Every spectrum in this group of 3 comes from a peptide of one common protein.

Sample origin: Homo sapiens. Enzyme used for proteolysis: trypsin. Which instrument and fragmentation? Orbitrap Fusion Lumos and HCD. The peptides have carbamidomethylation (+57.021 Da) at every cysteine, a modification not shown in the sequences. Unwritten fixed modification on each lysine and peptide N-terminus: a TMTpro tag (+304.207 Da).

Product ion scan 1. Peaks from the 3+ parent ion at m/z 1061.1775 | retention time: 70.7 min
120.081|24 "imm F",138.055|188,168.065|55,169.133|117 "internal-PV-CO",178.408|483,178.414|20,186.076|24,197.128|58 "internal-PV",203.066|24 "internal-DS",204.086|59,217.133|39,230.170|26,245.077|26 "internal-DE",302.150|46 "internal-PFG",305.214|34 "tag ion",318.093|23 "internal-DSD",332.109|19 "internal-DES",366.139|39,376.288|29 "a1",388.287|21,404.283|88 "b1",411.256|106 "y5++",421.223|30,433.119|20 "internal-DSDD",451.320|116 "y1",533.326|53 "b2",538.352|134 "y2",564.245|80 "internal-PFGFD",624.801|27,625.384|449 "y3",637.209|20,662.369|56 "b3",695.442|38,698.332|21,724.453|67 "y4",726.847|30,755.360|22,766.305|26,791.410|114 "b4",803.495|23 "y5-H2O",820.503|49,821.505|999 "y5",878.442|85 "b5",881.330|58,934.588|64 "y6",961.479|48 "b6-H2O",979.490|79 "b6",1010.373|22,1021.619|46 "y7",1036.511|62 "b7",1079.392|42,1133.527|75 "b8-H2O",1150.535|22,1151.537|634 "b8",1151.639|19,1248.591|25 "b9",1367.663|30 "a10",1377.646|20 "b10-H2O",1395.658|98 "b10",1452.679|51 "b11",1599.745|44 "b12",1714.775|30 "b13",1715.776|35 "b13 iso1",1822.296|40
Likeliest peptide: VEEESTGDPFGFDSDDESLPVSSK
How sure: 99%

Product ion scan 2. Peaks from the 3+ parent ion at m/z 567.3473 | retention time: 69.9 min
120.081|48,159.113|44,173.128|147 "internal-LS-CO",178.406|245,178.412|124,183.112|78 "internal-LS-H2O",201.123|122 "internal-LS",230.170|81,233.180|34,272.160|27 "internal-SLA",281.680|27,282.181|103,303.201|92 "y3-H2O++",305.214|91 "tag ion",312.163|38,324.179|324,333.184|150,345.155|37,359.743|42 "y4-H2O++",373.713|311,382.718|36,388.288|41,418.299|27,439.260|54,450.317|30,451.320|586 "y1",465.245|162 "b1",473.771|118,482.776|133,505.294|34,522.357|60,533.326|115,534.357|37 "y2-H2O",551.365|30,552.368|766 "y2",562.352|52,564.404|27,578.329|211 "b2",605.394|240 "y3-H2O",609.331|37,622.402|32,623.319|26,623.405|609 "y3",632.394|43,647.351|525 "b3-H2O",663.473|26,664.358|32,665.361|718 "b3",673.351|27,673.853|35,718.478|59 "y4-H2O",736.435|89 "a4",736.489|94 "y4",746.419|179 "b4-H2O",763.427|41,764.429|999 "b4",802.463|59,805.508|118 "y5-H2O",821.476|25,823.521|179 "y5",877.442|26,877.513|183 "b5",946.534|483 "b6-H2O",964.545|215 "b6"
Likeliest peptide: CLSVISLATK
How sure: 99%

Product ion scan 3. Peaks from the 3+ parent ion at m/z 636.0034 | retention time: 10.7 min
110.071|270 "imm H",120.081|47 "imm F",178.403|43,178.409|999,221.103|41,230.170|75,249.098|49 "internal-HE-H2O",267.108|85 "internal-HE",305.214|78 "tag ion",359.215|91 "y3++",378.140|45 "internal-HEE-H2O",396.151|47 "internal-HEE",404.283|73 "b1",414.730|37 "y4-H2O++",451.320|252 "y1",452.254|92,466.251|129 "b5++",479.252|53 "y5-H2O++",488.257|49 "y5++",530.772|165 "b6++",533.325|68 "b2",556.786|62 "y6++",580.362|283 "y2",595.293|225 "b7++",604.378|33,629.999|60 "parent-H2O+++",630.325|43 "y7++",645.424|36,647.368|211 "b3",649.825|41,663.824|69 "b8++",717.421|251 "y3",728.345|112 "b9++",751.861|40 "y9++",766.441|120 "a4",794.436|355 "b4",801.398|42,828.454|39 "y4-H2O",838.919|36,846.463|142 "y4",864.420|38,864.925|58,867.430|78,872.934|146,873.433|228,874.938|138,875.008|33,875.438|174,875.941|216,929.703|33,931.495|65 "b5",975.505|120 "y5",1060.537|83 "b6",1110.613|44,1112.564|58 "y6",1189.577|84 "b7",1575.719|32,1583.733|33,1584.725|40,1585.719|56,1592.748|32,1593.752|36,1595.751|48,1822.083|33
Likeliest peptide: VENFHEEHEK
How sure: 99%

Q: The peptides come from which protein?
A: Wings apart-like protein homolog (WAPL, Q7Z5K2).

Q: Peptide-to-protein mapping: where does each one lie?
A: VEEESTGDPFGFDSDDESLPVSSK (64-87), VENFHEEHEK (169-178), CLSVISLATK (675-684).

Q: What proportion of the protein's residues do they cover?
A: 44 of its 1190 residues (4%).